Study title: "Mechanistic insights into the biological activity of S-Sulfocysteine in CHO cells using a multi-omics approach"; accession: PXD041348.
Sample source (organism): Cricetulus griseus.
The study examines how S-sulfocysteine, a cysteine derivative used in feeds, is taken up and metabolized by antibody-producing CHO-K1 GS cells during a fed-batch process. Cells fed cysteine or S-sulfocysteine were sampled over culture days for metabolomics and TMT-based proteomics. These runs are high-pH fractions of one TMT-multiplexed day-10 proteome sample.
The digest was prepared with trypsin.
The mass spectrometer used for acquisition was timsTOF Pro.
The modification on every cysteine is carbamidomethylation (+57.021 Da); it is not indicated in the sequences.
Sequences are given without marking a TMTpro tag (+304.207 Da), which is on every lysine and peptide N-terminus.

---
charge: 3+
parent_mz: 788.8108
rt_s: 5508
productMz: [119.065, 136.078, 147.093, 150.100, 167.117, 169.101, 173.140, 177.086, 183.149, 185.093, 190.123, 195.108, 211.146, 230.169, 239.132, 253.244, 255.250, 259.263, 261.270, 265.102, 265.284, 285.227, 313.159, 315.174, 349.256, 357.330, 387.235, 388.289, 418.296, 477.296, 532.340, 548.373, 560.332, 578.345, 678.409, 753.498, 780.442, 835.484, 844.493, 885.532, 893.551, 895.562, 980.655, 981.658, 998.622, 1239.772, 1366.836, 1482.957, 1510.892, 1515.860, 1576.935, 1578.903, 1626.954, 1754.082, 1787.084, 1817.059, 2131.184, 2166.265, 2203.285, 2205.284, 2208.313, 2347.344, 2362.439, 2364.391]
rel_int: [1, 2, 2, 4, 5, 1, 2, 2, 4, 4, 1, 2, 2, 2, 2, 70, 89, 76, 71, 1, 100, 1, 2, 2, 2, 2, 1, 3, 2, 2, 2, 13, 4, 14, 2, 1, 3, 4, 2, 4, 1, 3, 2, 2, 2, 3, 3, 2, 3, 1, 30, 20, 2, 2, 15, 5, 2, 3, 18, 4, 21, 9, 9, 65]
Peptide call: ATTPPIIQEEKPK
Certainty: uncertain
Also possible: n/a
Fragment annotation:
ion	m/z
y2	548.373
y10	1787.084
b2	477.296
b3	578.345
b6	885.532
b7	998.622
b11	1817.059
b3-H2O	560.332